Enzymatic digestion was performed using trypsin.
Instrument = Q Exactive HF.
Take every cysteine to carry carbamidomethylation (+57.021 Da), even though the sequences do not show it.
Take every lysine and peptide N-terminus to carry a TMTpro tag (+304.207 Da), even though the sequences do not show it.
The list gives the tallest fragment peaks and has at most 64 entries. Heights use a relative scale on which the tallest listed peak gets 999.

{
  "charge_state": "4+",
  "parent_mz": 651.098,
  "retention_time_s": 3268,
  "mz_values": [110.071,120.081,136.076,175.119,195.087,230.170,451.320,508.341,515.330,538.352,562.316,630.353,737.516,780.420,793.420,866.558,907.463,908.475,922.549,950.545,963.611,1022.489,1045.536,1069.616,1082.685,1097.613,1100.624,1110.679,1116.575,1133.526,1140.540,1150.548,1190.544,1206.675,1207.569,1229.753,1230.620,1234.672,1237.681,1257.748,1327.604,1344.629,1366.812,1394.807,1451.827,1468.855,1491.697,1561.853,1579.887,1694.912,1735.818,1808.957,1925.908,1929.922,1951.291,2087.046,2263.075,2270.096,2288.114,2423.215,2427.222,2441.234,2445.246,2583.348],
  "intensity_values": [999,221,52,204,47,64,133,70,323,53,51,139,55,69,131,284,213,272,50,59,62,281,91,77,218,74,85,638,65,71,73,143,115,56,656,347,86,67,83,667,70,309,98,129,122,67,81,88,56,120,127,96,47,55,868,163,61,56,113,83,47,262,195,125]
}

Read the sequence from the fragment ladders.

Precursor: m/z 651.098; charge: 4+; neutral mass: 2600.363 Da.

y series, C-terminal residue first, counted from water plus a proton (19.018):
y1 175.119: +156.101 = R
y 515.330: +340.211 = an unresolved gap
y 630.353: +115.023 = D
y 793.420: +163.067 = Y
y 907.463: +114.043 = N
y 1022.489: +115.026 = D
y 1150.548: +128.059 = Q
y 1207.569: +57.021 = G
y 1344.629: +137.060 = H
y 1491.697: +147.068 = F
y 1735.818: +244.121 = possibly F + P, or L/I + M
From the final y ion to the full peptide (MH+): 865.55 = possibly E + K(+304.21), after taking off the terminal +304.21

b ladder (N-terminus first), start = proton (1.007):
b1 737.516: +736.509 = K(+304.21) with the terminal +304.21
b2 866.558: +129.042 = E
b3 963.611: +97.053 = P
b4 1110.679: +147.068 = F
b5 1257.748: +147.069 = F
b6 1394.807: +137.059 = H
b7 1451.827: +57.020 = G
b8 1579.887: +128.060 = Q
b9 1694.912: +115.025 = D
b10 1808.957: +114.045 = N
b12 2087.046: +278.089 = possibly D + Y, or F + M, or M + M(+15.99)

Putting the steps together: KEPFFHGQDNYD<gap 340.211>R. This is not a full sequence.

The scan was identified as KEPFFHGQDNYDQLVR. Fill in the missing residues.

340.211 Da is QLV, whose residues add up to 340.211.
Whole peptide: calculated 2600.363 Da, measured 2600.363.

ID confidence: 99%
Ion assignments: {"immonium H": 110.07, "immonium F": 120.08, "immonium Y": 136.08, "y1": 175.12, "int(HG)": 195.09, "y4": 515.33, "y5": 630.35, "b1": 737.52, "y6": 793.42, "b2": 866.56, "y7": 907.46, "b3": 963.61, "y8": 1022.49, "a4": 1082.69, "b4": 1110.68, "y9-NH3": 1133.53, "y9": 1150.55, "y10-NH3": 1190.54, "y10": 1207.57, "a5": 1229.75, "b5": 1257.75, "y11-NH3": 1327.60, "y11": 1344.63, "a6": 1366.81, "b6": 1394.81, "b7": 1451.83, "y12": 1491.70, "b8": 1579.89, "b9": 1694.91, "y14": 1735.82, "b10": 1808.96, "b12": 2087.05}